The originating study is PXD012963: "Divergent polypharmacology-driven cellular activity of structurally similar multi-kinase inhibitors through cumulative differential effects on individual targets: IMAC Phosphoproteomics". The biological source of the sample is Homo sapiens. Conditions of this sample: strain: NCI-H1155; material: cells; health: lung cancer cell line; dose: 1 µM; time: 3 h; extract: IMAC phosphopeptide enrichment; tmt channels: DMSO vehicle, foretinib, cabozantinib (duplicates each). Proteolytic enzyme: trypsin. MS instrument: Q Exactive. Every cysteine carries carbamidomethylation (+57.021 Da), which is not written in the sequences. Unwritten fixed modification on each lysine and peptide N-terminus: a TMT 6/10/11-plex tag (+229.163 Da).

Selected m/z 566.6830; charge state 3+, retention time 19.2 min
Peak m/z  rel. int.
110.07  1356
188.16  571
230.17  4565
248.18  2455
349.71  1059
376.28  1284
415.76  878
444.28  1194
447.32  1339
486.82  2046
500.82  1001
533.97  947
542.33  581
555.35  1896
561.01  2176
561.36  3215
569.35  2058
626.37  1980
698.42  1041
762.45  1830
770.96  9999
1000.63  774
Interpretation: NKEGLHNAK 99%
Monoisotopic mass: 1697.0193 Da
Intensity explained: 54%
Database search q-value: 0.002
Taxon: Homo sapiens
Peak labels: whole tag 230.17; y3 561.36; p-NH3^3+ 561.01; b6^2+ 569.35; b7^2+ 626.37; Imm-H 110.07; y2 447.32; y1 376.28; b4^2+ 444.28; y4^2+ 349.71; y4 698.42; b5^2+ 500.82; b3^2+ 415.76; b5 1000.63